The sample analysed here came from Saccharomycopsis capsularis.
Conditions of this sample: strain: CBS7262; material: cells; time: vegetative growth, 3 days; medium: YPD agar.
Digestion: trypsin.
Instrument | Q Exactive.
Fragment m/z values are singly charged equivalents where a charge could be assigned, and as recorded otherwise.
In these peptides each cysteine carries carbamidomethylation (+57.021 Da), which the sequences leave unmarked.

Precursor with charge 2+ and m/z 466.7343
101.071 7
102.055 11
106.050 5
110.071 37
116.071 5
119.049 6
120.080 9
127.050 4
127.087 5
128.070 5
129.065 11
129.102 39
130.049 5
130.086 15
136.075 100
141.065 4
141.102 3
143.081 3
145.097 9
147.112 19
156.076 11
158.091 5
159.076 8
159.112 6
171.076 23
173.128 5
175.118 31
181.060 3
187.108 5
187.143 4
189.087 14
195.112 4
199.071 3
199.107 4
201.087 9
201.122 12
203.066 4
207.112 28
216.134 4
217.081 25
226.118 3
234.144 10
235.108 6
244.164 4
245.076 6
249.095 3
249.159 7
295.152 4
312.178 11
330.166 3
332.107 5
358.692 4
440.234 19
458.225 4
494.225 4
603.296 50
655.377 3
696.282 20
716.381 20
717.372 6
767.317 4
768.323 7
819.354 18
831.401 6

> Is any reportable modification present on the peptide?
No modification to report.

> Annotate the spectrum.
* 136.075 = Y immonium
* 603.296 = y4
* 110.071 = H immonium
* 175.118 = y1
* 217.081 = b2
* 716.381 = y5
* 440.234 = y3
* 189.087 = a2
* 312.178 = y2
* 101.071 = Q immonium
* 831.401 = y6
* 158.091 = y1-NH3
* 295.152 = y2-NH3
* 358.692 = y5(2+)
* 199.071 = b2-H2O
* 330.166 = b3

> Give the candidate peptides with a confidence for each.
TDIYQHR, probability 99%

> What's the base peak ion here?
The peak at m/z 136.075 is assigned to Y immonium, which represents the immonium ion of tyrosine.

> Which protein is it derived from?
NADH:ubiquinone oxidoreductase intermediate-associated protein 30 domain-containing protein (DASC09_021150, A0AAV5QK95, Saccharomycopsis crataegensis), residues 153 to 159.

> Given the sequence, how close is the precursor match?
The calculated m/z equals 466.7329; accordingly, the error equals +3.1 ppm.